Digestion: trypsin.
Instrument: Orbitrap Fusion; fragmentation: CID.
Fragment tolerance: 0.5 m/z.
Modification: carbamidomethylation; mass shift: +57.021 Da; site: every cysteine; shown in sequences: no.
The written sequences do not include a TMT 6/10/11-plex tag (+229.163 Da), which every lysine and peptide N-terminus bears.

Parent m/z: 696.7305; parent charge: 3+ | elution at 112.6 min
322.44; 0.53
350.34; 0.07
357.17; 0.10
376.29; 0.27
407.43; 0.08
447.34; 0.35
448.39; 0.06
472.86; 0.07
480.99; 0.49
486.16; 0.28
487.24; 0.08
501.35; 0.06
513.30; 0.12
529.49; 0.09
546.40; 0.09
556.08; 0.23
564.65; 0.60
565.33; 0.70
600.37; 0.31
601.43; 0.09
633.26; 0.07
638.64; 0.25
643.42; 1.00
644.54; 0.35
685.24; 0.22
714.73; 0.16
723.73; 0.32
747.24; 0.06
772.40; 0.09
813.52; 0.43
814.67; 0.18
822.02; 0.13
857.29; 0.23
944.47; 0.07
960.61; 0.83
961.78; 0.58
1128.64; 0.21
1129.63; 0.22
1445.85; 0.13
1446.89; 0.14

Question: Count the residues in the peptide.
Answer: Residue count: 16.

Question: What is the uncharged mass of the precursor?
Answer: The calculation (m/z − 1.00728) × 3 returns 2087.170 Da.

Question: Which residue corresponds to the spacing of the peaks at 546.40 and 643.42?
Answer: Taking the difference yields 97.02, in agreement with proline (P), residue mass 97.05.

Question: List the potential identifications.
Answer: VATVVNFPSGDEPVAK
Probability correct: 99%
Close rivals: none

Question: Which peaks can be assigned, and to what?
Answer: 322.44 (y4²⁺), 350.34 (b5²⁺), 376.29 (y1), 407.43 (b6²⁺), 447.34 (y2), 448.39 (y2 iso1), 472.86 (y7²⁺), 480.99 (b7²⁺), 501.35 (b3), 529.49 (b8²⁺), 546.40 (y3), 564.65 (y9²⁺), 600.37 (b4), 638.64 (y10²⁺), 643.42 (y4), 644.54 (y4 iso1), 723.73 (b12²⁺), 772.40 (y5 or b13²⁺), 813.52 (b6), 814.67 (b6 iso1), 857.29 (b15²⁺), 944.47 (y7), 960.61 (b7), 961.78 (b7 iso1), 1128.64 (y9), 1445.85 (b12), 1446.89 (b12 iso1)

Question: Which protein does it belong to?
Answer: deoxyribose-phosphate aldolase (PAPYR_5681, A0ABQ8ULX1), residues 293 to 308.

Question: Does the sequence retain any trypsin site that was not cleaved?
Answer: No site was missed.

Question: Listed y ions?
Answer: y1, y2, y3, y4, y7, y9 and y10.